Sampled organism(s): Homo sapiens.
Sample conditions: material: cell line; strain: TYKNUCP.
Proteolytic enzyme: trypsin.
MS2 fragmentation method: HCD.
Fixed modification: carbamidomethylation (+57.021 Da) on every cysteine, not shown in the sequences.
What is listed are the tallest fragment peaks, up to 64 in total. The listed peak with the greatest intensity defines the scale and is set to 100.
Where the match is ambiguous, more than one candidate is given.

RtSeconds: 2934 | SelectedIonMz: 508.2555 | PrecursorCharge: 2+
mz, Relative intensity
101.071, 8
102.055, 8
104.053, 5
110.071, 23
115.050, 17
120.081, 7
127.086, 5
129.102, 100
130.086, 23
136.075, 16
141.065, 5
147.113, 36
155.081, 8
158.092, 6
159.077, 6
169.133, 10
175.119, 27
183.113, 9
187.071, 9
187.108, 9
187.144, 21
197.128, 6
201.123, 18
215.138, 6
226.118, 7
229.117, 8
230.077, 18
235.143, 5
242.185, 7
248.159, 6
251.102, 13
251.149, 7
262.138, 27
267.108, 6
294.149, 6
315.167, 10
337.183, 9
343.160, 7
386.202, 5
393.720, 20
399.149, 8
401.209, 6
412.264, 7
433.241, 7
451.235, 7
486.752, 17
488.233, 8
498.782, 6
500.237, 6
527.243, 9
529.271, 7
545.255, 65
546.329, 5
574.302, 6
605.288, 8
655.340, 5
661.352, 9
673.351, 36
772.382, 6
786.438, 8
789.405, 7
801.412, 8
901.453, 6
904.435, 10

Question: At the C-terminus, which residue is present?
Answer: Lysine, i.e. K.

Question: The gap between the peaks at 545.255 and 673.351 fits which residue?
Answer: The difference is 128.096, which corresponds to lysine (K), residue mass 128.095.

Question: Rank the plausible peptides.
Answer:
  [+43.0058]-ADIKGPEDK - near certain, 99%

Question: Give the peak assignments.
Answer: 147.113 y1, 262.138 y2, 488.233 y4, 545.255 y5, 673.351 y6, 337.183 y6(2+), 786.438 y7, 393.720 y7(2+), 901.453 y8, 451.235 y8(2+), 115.050 b1, 230.077 b2, 343.160 b3, 129.102 y1-H2O, 130.086 y1-NH3, 527.243 y5-H2O, 655.340 y6-H2O, 315.167 a3, 399.149 int GPED, 102.055 imm(E)

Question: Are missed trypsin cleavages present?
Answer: 1 left uncut: after K4.